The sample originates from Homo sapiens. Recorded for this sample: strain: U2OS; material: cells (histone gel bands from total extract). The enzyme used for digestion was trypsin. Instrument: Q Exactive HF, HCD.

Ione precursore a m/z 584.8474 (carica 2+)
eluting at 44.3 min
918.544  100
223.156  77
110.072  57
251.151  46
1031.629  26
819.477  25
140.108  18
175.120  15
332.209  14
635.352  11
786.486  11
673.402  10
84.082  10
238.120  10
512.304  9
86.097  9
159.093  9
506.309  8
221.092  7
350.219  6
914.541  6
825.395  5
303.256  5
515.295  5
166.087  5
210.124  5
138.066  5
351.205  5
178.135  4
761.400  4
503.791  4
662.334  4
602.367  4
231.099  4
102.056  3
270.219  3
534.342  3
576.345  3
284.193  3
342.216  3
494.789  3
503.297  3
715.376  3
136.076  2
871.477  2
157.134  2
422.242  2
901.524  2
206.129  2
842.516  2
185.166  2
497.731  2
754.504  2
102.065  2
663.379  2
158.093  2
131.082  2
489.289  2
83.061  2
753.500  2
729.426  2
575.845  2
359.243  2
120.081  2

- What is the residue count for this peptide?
  Length: 8 residues.

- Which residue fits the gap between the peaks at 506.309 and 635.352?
  That is a gap of 129.043, so it matches glutamate (E) (residue mass 129.043).

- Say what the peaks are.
  175.120	y1 +R
359.243	y2 +K[+56.0262]
506.309	y3 +F
635.352	y4 +E
819.477	y5 +K[+56.0262]
918.544	y6 +V
1031.629	y7 +I
251.151	b2 +HI
350.219	b3 +V
534.342	b4 +K[+56.0262]
663.379	b5 +E
158.093	y1-17
342.216	y2-17
489.289	y3-17
901.524	y6-17
332.209	b3-18
223.156	a2
575.845	precursor-18^2+
86.097	imm L/I
102.056	imm E
110.072	imm H
120.081	imm F

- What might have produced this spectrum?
  HIVK[+56.0262]EFK[+56.0262]R - good, 90%

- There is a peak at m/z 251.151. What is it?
  m/z 251.151, ion b2, the first 2 residues (HI), charge 1+.

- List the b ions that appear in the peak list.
  b2, b3, b4 and b5.

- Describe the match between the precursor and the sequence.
  Calculation gives m/z 584.8455, hence an error of +3.3 ppm.